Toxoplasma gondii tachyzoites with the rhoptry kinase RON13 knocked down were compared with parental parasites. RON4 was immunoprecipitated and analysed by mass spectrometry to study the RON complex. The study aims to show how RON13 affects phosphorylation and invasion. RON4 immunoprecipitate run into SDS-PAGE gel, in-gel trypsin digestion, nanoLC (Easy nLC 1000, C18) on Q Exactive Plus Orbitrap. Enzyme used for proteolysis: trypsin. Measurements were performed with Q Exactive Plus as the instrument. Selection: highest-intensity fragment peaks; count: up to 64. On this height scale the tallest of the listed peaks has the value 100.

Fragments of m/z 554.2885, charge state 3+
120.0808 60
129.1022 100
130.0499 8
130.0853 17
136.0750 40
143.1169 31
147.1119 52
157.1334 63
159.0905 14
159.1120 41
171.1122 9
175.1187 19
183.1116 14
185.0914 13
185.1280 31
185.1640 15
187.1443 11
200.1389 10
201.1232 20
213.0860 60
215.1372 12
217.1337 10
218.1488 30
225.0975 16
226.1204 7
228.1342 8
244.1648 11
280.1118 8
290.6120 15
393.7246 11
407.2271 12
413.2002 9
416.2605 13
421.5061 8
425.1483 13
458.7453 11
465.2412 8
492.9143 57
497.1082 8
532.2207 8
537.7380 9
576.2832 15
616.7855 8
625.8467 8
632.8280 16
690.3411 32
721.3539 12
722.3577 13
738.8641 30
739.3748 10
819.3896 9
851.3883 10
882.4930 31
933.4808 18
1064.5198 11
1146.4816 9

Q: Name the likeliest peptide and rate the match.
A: {"IAPDLSMEEKESIAK": "confident"}

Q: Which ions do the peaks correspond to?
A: 147.1119 is y(1); 218.1488 is y(2); 933.4808 is y(8); 1064.5198 is y(9); 576.2832 is y(10) 2+; 632.8280 is y(11) 2+; 690.3411 is y(12) 2+; 738.8641 is y(13) 2+; 492.9143 is y(13) 3+; 185.1280 is b(2); 722.3577 is b(13) 2+; 129.1022 is y(1)-H2O; 130.0853 is y(1)-NH3; 200.1389 is y(2)-H2O; 201.1232 is y(2)-NH3; 393.7246 is y(7)-H2O 2+; 157.1334 is a(2); 413.2002 is PDLS internal